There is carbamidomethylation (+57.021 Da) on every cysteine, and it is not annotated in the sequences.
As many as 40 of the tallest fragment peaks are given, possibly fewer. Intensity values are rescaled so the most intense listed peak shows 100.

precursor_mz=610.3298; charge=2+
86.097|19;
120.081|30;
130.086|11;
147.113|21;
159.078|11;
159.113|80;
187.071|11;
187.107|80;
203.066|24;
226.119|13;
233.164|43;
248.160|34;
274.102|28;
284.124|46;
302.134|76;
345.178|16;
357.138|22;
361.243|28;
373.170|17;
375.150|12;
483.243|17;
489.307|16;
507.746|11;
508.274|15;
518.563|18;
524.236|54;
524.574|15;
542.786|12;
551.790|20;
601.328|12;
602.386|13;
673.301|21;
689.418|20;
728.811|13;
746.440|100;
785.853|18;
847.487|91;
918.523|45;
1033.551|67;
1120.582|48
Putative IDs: {"VSDATGSLQITK": "99%"}
Explained intensity: 77%
Protein's organism: Psylliodes chrysocephalus
Measured neutral mass: 1218.645 Da
Order not fixed by the main ion series: none
Assignments:
147.11 → y1
248.16 → y2
361.24 → y3
489.31 → y4
602.39 → y5
689.42 → y6
746.44 → y7
847.49 → y8
918.52 → y9
1033.55 → y10
1120.58 → y11
187.11 → b2
302.13 → b3
373.17 → b4
130.09 → y1-NH3
508.27 → y10-H2O^2
551.79 → y11-H2O^2
284.12 → b3-H2O
159.11 → a2
345.18 → a4
601.33 → precursor-H2O^2
159.08 → int(TG)
187.07 → int(DA)
203.07 → int(SD)
274.10 → int(SDA)
375.15 → int(SDAT)
86.10 → immonium L/I

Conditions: This one is from Psylliodes chrysocephalus. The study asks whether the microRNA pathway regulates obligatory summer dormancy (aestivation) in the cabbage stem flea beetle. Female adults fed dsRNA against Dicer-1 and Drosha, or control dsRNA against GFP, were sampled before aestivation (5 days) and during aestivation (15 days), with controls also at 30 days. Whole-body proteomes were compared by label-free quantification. Conditions of this sample: material: whole body, adult females (pool of 4). Proteolytic enzyme: trypsin. How were the spectra acquired? On Q Exactive, using HCD.